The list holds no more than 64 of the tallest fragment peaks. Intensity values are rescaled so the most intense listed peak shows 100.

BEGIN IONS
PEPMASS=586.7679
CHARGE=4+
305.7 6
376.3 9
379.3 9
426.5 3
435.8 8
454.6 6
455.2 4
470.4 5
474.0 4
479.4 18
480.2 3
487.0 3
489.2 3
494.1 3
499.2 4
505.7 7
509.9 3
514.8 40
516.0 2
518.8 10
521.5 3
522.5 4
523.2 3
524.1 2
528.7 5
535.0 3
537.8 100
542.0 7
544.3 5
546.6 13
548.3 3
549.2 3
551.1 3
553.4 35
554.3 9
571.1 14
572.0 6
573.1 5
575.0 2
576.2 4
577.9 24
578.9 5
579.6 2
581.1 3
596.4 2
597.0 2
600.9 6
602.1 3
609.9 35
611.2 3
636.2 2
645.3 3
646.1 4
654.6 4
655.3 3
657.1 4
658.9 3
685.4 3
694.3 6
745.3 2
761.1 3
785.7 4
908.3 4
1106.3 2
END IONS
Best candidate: (+229.16)-ATDEDM(+15.99)QS(+79.97)LASLM(+15.99)SM(+15.99)K(+229.16) (prob. 98%)
Chemical formula: C86[13C]8H161N20[15N]2O38PS3
Monoisotopic mass: 2343.0451 Da
Protein's organism: Homo sapiens
Precursor neutral mass: 2343.042 Da
Residues the ladder does not order: A1-M6, M13-S14
Assigned peaks:
| m/z | ion |
|---|---|
| 376.3 | y1 |
| 379.3 | y4²⁺ |
| 435.8 | y5²⁺ |
| 479.4 | y6²⁺ |
| 514.8 | y7²⁺ |
| 518.8 | b7²⁺ |
| 523.2 | y2 |
| 553.4 | b8-H3PO4²⁺ |
| 571.1 | y8²⁺ |
| 609.9 | b9-H3PO4²⁺ |
| 908.3 | b6 |

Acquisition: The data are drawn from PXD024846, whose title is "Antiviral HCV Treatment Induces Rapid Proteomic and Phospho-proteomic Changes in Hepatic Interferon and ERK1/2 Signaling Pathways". The sample material stems from Homo sapiens. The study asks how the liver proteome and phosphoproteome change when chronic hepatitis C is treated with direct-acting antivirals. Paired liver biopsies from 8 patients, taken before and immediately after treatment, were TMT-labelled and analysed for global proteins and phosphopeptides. Conditions of this sample: material: liver biopsy; clinical group: chronic hepatitis C virus infection; treatment: before and after direct-acting antiviral therapy mixed in TMT plex. Instrument = Orbitrap Fusion. Fragment m/z values are accurate only to about 0.5.